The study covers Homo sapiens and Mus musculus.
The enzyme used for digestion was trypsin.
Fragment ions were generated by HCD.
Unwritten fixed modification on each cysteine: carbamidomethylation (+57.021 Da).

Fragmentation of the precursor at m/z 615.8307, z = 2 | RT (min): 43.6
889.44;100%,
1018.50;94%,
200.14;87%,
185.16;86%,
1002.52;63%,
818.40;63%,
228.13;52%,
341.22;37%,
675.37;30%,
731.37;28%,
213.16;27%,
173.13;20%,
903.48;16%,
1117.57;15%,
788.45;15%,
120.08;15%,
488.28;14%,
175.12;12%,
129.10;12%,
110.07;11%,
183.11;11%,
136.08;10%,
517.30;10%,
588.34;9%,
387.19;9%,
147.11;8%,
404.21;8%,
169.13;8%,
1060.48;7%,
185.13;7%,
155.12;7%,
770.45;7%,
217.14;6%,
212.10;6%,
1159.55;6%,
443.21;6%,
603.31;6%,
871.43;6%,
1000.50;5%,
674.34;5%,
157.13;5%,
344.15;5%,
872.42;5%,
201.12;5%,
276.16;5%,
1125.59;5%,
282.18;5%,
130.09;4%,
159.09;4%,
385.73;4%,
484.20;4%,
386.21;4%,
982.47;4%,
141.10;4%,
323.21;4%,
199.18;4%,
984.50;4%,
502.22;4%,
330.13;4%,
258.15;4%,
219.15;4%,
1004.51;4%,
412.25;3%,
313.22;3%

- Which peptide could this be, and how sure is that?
  LVDDLSALQEK 99%

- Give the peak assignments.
  129.10 (y1-H2O) | 130.09 (y1-NH3) | 147.11 (y1) | 185.16 (a2) | 213.16 (b2) | 258.15 (y2-H2O) | 276.16 (y2) | 330.13 (internal VDD) | 344.15 (internal DDL) | 386.21 (y3-H2O) | 387.19 (y3-NH3) | 404.21 (y3) | 443.21 (b4) | 517.30 (y4) | 588.34 (y5) | 675.37 (y6) | 788.45 (y7) | 903.48 (y8) | 1000.50 (y9-H2O) | 1018.50 (y9) | 1117.57 (y10)

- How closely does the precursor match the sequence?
  The expected m/z is 615.8324, making the error -2.8 ppm.

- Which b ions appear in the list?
  b2 and b4.

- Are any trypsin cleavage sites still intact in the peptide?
  No missed sites.

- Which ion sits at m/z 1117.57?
  The m/z 1117.57 peak is y10, meaning the last 10 residues (VDDLSALQEK), charge 1+.